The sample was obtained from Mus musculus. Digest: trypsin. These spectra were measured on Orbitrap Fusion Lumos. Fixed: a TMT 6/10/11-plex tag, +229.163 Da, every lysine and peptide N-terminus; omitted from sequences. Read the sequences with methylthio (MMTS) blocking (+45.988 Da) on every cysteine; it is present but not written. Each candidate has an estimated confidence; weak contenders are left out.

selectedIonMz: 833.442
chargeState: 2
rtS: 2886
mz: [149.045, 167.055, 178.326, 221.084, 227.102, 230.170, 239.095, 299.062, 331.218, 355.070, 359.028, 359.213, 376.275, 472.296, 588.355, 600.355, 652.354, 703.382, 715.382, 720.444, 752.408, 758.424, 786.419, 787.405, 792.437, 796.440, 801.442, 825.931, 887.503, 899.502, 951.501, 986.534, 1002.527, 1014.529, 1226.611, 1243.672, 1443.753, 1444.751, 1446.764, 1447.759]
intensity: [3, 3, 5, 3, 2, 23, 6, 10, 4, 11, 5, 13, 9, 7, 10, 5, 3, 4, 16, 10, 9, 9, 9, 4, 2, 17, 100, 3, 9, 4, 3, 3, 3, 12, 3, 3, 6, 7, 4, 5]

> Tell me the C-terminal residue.
K = lysine.

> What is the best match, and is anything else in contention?
- Q(+0.98)IQDAIDM(+15.99)EK (confidence 99%)

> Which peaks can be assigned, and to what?
376.275 -> y1 +K | 652.354 -> y3 +M(+15.99)E | 951.501 -> y6 +AID | 359.213 -> b1 +Q(+0.98) | 472.296 -> b2 +I | 600.355 -> b3 +Q | 715.382 -> b4 +D | 786.419 -> b5 +A | 899.502 -> b6 +I | 1014.529 -> b7 +D | 588.355 -> y3-CH4SO | 703.382 -> y4-CH4SO | 887.503 -> y6-CH4SO | 1002.527 -> y7-CH4SO | 1243.672 -> y9-CH4SO | 1226.611 -> b9-CH4SO | 331.218 -> a1 | 758.424 -> a5 | 986.534 -> a7 | 801.442 -> p-CH4SO^2 | 230.170 -> tag ion

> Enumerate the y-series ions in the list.
y1, y3 and y6.